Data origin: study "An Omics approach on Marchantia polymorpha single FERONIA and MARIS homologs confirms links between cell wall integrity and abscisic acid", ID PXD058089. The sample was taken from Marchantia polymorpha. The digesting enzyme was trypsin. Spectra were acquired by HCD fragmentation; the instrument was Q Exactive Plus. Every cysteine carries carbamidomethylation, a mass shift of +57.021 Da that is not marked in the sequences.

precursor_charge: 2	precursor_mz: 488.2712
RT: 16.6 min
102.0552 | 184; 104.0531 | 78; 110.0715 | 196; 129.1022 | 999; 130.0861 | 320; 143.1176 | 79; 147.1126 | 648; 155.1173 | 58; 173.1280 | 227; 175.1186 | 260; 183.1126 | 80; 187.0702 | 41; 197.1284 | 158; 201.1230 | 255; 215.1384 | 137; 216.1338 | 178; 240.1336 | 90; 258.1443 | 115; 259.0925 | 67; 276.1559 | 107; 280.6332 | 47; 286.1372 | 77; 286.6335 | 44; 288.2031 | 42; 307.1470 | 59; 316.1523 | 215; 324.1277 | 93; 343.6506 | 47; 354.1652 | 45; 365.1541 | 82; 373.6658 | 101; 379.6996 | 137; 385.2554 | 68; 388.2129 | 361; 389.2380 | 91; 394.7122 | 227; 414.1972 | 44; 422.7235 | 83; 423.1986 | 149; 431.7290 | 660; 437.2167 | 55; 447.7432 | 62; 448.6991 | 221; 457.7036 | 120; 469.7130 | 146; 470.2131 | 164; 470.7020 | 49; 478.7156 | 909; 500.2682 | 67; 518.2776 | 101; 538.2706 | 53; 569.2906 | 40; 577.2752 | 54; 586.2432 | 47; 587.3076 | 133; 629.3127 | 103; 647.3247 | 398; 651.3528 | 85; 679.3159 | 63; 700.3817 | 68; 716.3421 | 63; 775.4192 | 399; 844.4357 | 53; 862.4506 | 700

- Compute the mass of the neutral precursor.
  In daltons, 974.528, from (m/z − 1.00728) × 2.

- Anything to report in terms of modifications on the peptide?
  No, none to report.

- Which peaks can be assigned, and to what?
  147.1126	y1 +K
276.1559	y2 +E
389.2380	y3 +I
518.2776	y4 +E
647.3247	y5 +E
775.4192	y6 +K
388.2129	y6^2
862.4506	y7 +S
431.7290	y7^2
201.1230	b2 +LS
587.3076	b5 +KEE
700.3817	b6 +I
129.1022	y1-H2O
130.0861	y1-NH3
258.1443	y2-H2O
500.2682	y4-H2O
629.3127	y5-H2O
379.6996	y6-NH3^2
844.4357	y7-H2O
422.7235	y7-H2O^2
183.1126	b2-H2O
569.2906	b5-H2O
173.1280	a2
216.1338	internal SK
259.0925	internal EE
102.0552	immonium E

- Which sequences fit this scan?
  LSKEEIEK
Confidence: confident, 99%
Lower-ranked matches: none close

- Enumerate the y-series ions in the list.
  y1, y2, y3, y4, y5, y6 and y7.

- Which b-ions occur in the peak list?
  b2, b5 and b6.

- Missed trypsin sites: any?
  1; cleavage was missed after K3.